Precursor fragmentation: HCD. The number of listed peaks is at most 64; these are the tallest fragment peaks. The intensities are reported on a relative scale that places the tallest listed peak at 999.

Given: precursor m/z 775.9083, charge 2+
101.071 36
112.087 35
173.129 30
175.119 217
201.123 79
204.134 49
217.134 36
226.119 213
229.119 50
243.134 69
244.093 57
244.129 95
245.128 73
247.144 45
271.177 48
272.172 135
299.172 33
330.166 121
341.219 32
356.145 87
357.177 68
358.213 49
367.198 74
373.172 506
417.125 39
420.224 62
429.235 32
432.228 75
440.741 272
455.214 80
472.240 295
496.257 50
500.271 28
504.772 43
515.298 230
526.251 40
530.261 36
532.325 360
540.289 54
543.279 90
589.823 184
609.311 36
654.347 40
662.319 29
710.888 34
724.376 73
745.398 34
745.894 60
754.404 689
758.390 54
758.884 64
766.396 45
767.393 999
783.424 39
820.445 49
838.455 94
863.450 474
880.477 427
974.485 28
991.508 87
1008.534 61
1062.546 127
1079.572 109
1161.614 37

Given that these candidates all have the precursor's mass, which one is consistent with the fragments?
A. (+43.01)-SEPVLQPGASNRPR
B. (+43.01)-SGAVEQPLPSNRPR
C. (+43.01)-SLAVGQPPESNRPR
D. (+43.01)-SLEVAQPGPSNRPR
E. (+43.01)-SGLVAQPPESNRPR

Answer: D, (+43.01)-SLEVAQPGPSNRPR.

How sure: 0.99
Identified fragments:
- 101.071: Q immonium
- 112.087: R-NH3 immonium
- 175.119: y1
- 201.123: EV-CO internal
- 226.119: b2-H2O
- 229.119: EV internal
- 243.134: LE internal
- 244.129: b2
- 272.172: y2
- 299.172: VAQ internal
- 373.172: b3
- 432.228: y8-NH3(2+)
- 440.741: y8(2+)
- 472.240: b4
- 496.257: y9-NH3(2+)
- 504.772: y9(2+)
- 540.289: y10(2+)
- 543.279: b5
- 589.823: y11(2+)
- 609.311: PGPSNR internal
- 654.347: y12(2+)
- 710.888: y13(2+)
- 766.396: y7-NH3
- 767.393: parent-NH3(2+)
- 783.424: y7
- 863.450: y8-NH3
- 880.477: y8
- 991.508: y9-NH3
- 1008.534: y9
- 1062.546: y10-NH3
- 1079.572: y10
- 1161.614: y11-NH3